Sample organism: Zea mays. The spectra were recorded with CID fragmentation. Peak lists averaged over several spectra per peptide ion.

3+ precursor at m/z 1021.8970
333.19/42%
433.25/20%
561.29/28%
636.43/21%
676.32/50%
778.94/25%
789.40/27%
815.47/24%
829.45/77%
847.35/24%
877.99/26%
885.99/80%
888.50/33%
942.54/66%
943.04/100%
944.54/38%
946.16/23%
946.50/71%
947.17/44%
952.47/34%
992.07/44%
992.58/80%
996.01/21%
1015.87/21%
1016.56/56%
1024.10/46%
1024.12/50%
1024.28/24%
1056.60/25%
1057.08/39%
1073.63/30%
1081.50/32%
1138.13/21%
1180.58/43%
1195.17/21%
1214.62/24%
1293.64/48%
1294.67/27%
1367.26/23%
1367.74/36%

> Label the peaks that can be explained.
333.19  y2 +WK
561.29  y4 +EV
676.32  y5 +D
789.40  y6 +I
952.47  y7 +Y
1081.50  y8 +E
1180.58  y9 +V
1293.64  y10 +I
996.01  y17(2+)
1214.62  y21(2+)
946.16  y25(3+)
636.43  b6
888.50  b8 +HD
1073.63  b10 +GK
778.94  b15(2+)
829.45  b16(2+) +T
885.99  b17(2+) +I
942.54  b18(2+) +I
992.07  b19(2+) +V
1056.60  b20(2+) +E
1138.13  b21(2+) +Y
1015.87  precursor-18(3+)
943.04  b18(2+) 13C
946.50  y25(3+) 13C
992.58  b19(2+) 13C

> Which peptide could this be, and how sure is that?
#1 KVPVLVHDGKPVAESTIIVEYIDEVWK: 0.99